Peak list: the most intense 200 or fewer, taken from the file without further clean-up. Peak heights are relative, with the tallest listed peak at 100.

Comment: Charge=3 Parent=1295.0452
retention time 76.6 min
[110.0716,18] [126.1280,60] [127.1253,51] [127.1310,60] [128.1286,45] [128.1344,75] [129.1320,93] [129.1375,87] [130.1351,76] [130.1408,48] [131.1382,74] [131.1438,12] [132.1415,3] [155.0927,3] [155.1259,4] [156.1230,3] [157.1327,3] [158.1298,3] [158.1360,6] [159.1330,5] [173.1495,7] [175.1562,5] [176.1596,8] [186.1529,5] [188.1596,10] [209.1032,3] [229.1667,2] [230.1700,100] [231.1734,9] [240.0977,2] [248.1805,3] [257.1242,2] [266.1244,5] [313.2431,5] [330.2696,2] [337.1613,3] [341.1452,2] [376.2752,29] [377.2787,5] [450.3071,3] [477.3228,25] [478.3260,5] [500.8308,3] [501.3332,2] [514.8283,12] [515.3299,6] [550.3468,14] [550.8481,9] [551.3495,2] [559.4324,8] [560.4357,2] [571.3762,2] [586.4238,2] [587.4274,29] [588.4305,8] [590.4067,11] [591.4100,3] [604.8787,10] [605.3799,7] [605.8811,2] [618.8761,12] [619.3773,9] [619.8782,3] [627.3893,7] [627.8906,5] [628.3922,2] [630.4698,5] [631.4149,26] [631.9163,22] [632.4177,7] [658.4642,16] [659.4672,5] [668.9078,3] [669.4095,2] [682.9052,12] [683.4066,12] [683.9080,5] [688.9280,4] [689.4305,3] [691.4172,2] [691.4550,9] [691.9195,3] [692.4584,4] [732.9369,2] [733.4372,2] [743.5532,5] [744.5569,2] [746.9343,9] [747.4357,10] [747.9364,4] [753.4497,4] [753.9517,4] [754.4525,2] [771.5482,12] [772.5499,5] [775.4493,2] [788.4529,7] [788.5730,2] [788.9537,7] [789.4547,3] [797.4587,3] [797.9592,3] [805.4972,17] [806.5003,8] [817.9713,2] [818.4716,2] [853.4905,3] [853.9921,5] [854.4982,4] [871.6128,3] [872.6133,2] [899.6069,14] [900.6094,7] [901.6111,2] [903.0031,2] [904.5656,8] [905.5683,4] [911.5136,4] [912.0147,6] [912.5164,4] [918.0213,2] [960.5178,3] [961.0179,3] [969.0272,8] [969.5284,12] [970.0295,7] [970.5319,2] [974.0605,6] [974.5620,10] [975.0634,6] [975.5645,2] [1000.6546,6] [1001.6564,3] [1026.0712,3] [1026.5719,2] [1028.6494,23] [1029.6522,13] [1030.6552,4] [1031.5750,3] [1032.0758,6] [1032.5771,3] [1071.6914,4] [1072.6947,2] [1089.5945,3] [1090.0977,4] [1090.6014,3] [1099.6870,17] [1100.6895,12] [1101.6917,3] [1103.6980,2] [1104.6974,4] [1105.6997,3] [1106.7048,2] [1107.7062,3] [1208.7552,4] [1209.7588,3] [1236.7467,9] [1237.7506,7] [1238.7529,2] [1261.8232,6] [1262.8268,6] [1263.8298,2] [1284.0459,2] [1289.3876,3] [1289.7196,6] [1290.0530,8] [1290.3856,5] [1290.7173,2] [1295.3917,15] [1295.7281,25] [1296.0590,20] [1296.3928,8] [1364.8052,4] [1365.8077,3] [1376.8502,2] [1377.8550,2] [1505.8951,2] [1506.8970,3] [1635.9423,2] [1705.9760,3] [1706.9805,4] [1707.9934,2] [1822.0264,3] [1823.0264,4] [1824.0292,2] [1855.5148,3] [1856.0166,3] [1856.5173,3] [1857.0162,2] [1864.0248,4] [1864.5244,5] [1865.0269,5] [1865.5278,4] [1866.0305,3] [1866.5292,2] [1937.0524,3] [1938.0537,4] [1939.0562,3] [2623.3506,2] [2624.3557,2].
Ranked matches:
* (tmt)-K(tmt)ALQEAHQQTLDDLQAEEDK(tmt)VNTLTK(tmt), probability 99%
Monoisotopic mass: 3882.1510 Da; Precursor mass error: -9.6 ppm; Bonds covered: 24 of 25; Precursor neutral mass: 3882.114 Da; Stretches of unproven order: L14-Q15
Annotation: 376.2752 y1 +K(tmt); 477.3228 y2 +T; 590.4067 y3 +L; 691.4550 y4 +T; 805.4972 y5 +N; 904.5656 y6 +V; 1261.8232 y7 +K(tmt); 631.4149 y7++; 1376.8502 y8 +D; 688.9280 y8++; 1505.8951 y9 +E; 753.4497 y9++; 817.9713 y10++ +E; 1705.9760 y11 +A; 853.4905 y11++; 974.0605 y13++ +LQ; 1031.5750 y14++ +D; 587.4274 b1 +(tmt)-K(tmt); 658.4642 b2 +A; 771.5482 b3 +L; 899.6069 b4 +Q; 450.3071 b4++; 1028.6494 b5 +E; 514.8283 b5++; 1099.6870 b6 +A; 550.3468 b6++; 1236.7467 b7 +H; 618.8761 b7++; 1364.8052 b8 +Q; 682.9052 b8++; 746.9343 b9++ +Q; 797.4587 b10++ +T; 1706.9805 b11 +L; 853.9921 b11++; 1822.0264 b12 +D; 911.5136 b12++; 1937.0524 b13 +D; 969.0272 b13++; 1089.5945 b15++ +LQ; 788.4529 b10-H2O++; 903.0031 b12-NH3++; 960.5178 b13-NH3++; 559.4324 a1; 630.4698 a2; 743.5532 a3; 871.6128 a4; 1000.6546 a5; 1071.6914 a6; 1208.7552 a7; 1289.3876 p-NH3+++; 209.1032 int. AH; 257.1242 int. QQ; 266.1244 int. HQ; 337.1613 int. AHQ; 571.3762 int. K(tmt)VN; 110.0716 immonium H; 230.1700 cleaved tag; 126.1280 reporter; 127.1253 reporter; 127.1310 reporter; 128.1286 reporter; 128.1344 reporter; 129.1320 reporter; 129.1375 reporter; 130.1351 reporter; 130.1408 reporter; 131.1382 reporter; 131.1438 reporter; 132.1415 reporter isotope; 231.1734 cleaved tag isotope; 377.2787 y1 isotope; 478.3260 y2 isotope; 515.3299 b5++ isotope; 550.8481 b6++ isotope; 551.3495 b6++ 2nd isotope; 560.4357 a1 isotope; 588.4305 b1 isotope; 591.4100 y3 isotope; 619.3773 b7++ isotope; 619.8782 b7++ 2nd isotope; 631.9163 y7++ isotope; 632.4177 y7++ 2nd isotope; 659.4672 b2 isotope; 683.4066 b8++ isotope; 683.9080 b8++ 2nd isotope; 689.4305 y8++ isotope; 692.4584 y4 isotope; 744.5569 a3 isotope; 747.4357 b9++ isotope; 747.9364 b9++ 2nd isotope; 753.9517 y9++ isotope; 754.4525 y9++ 2nd isotope; 772.5499 b3 isotope; 788.9537 b10-H2O++ isotope; 789.4547 b10-H2O++ 2nd isotope; 797.9592 b10++ isotope; 806.5003 y5 isotope; 818.4716 y10++ isotope; 854.4982 b11++ isotope; 872.6133 a4 isotope; 900.6094 b4 isotope; 901.6111 b4 2nd isotope; 905.5683 y6 isotope; 912.0147 b12++ isotope; 912.5164 b12++ 2nd isotope; 961.0179 b13-NH3++ isotope; 969.5284 b13++ isotope; 970.0295 b13++ 2nd isotope; 970.5319 b13++ 3rd isotope; 974.5620 y13++ isotope; 975.0634 y13++ 2nd isotope; 975.5645 y13++ 3rd isotope; 1001.6564 a5 isotope; 1029.6522 b5 isotope; 1030.6552 b5 2nd isotope; 1032.0758 y14++ isotope; 1032.5771 y14++ 2nd isotope; 1072.6947 a6 isotope; 1090.0977 b15++ isotope; 1090.6014 b15++ 2nd isotope; 1100.6895 b6 isotope; 1101.6917 b6 2nd isotope; 1209.7588 a7 isotope; 1237.7506 b7 isotope; 1238.7529 b7 2nd isotope; 1262.8268 y7 isotope; 1263.8298 y7 2nd isotope; 1289.7196 p-NH3+++ isotope; 1290.0530 p-NH3+++ 2nd isotope; 1290.3856 p-NH3+++ 3rd isotope; 1365.8077 b8 isotope; 1377.8550 y8 isotope; 1506.8970 y9 isotope; 1707.9934 b11 isotope; 1823.0264 b12 isotope; 1824.0292 b12 2nd isotope; 1938.0537 b13 isotope; 1939.0562 b13 2nd isotope

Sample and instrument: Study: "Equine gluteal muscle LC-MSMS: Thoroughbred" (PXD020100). Sample source (organism): Equus caballus. Snap-frozen gluteus medius lysed in RIPA with protease inhibitors, FASP trypsin digestion, TMT11 labelling, fractionation, 125 min PepMap RSLC nanoLC, Q Exactive HF-X, top-20 HCD (120k MS1, 45k MS2). Proteins were digested with trypsin.